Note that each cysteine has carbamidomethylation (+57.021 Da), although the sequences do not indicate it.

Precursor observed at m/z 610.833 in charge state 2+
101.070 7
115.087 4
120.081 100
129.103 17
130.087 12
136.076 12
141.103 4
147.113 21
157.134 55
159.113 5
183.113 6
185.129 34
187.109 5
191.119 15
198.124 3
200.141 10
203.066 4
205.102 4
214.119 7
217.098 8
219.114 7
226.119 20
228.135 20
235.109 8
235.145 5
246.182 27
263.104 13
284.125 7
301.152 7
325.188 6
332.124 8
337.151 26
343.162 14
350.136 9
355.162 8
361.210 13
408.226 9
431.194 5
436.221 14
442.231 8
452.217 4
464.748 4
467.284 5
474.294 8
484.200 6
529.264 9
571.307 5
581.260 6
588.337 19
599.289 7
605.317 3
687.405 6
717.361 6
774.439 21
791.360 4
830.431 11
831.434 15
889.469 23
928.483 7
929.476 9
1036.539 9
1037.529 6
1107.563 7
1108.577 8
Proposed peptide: IAFDSVNLDVK
P(correct): 99%
Modifications: none | Share of listed intensity explained: 67% | Cleavages seen: 10 of 10 | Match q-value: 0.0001 | Protein match: Large ribosomal subunit protein uL10 (rplJ, A0AA87NLT9) | Protein positions: 66-76 | Neutral mass: 1219.651 Da
Ion assignments: F immonium (120.081); y1-H2O (129.103); y1-NH3 (130.087); y1 (147.113); a2 (157.134); int. SV-CO (159.113); b2 (185.129); int. SV (187.109); int. AF-CO (191.119); int. NL-CO (200.141); int. DS (203.066); int. VN (214.119); int. AF (219.114); int. NL (228.135); int. FD-CO (235.109); y2 (246.182); int. FD (263.104); int. SVN (301.152); int. FDS-H2O (332.124); int. NLD (343.162); int. FDS (350.136); y3 (361.210); int. VNLD (442.231); y4 (474.294); y5-NH3 (571.307); y5 (588.337); y6 (687.405); y7 (774.439); y8 (889.469); y9 (1036.539); y10 (1107.563)

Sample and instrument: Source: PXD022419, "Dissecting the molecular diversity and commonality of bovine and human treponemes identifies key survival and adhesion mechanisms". Sample conditions: organism: Treponema sp. T19; material: cell pellet. The sample was digested using trypsin. The mass spectrometer used for acquisition was Q Exactive.